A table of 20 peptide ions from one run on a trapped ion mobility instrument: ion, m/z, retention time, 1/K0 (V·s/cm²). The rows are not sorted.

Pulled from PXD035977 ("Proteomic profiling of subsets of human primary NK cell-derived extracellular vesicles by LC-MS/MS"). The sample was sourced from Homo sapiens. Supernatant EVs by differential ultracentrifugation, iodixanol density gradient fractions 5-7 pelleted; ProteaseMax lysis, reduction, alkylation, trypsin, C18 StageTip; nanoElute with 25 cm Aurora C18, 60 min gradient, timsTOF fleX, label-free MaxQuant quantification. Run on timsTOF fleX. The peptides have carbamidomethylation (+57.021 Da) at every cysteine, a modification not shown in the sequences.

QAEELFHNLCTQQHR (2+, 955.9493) RT 16.4 min; 1/K0 = 1.180
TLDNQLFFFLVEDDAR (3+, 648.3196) RT 57.2 min; 1/K0 = 0.909
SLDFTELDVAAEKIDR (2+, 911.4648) RT 37.8 min; 1/K0 = 1.177
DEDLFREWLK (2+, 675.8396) RT 39.7 min; 1/K0 = 0.970
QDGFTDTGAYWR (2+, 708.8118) RT 27.2 min; 1/K0 = 1.000
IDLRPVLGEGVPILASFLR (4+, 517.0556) RT 60.1 min; 1/K0 = 0.878
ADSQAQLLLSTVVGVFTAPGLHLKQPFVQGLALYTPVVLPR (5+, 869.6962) RT 64.8 min; 1/K0 = 1.142
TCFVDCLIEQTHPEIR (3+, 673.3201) RT 35.7 min; 1/K0 = 0.943
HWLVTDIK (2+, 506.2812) RT 20.4 min; 1/K0 = 0.877
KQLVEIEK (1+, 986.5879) RT 52.0 min; 1/K0 = 1.165
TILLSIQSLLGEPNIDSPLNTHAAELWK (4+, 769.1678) RT 57.9 min; 1/K0 = 1.083
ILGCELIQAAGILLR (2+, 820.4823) RT 57.8 min; 1/K0 = 1.104
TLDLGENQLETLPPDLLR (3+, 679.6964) RT 47.9 min; 1/K0 = 0.984
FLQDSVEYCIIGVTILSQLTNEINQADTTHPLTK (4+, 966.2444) RT 63.9 min; 1/K0 = 1.151
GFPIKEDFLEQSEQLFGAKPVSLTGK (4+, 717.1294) RT 47.1 min; 1/K0 = 0.974
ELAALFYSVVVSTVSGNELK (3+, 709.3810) RT 62.1 min; 1/K0 = 1.038
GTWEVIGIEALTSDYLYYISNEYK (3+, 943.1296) RT 64.7 min; 1/K0 = 1.183
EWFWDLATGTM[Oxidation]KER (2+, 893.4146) RT 37.7 min; 1/K0 = 1.118
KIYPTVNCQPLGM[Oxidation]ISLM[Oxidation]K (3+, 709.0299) RT 28.2 min; 1/K0 = 0.911
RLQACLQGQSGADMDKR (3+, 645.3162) RT 10.3 min; 1/K0 = 0.924